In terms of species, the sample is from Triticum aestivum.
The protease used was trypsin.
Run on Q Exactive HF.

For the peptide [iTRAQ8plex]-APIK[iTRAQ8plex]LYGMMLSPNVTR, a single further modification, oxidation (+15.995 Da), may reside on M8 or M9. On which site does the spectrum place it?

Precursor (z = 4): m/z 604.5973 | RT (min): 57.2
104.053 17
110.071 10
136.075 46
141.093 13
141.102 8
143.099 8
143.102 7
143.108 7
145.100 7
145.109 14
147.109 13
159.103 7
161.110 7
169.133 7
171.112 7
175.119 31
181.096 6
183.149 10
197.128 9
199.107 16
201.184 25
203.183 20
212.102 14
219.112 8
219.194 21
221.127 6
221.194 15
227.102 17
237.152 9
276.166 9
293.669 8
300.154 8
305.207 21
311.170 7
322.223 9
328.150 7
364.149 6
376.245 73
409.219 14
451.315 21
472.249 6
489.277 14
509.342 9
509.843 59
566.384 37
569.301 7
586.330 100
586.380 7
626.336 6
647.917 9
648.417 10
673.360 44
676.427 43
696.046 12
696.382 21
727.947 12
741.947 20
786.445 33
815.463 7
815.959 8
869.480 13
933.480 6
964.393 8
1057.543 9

Take b8++ at 741.947 and y8+ at 933.480: this evidence fits M9 and not M8. M9 carries the modification: [iTRAQ8plex]-APIK[iTRAQ8plex]LYGMM[Oxidation]LSPNVTR.

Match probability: 98%
Peak identities: 104.053 (immonium M), 136.075 (immonium Y), 175.119 (y1+), 212.102 (PN internal), 276.166 (y2+), 293.669 (y5++), 311.170 (PNV internal), 376.245 (b1+), 472.249 (y4-NH3+), 489.277 (y4+), 509.843 (b4++), 566.384 (b5++), 569.301 (y5-NH3+), 586.330 (y5+), 586.380 (b3+), 647.917 (b6++), 648.417 (b6++ isotope), 673.360 (y6+), 676.427 (b7++), 741.947 (b8++), 786.445 (y7+), 815.463 (b9++), 815.959 (b9++ isotope), 869.480 (y8-CH4SO+), 933.480 (y8+), 1057.543 (y10-CH4SO+)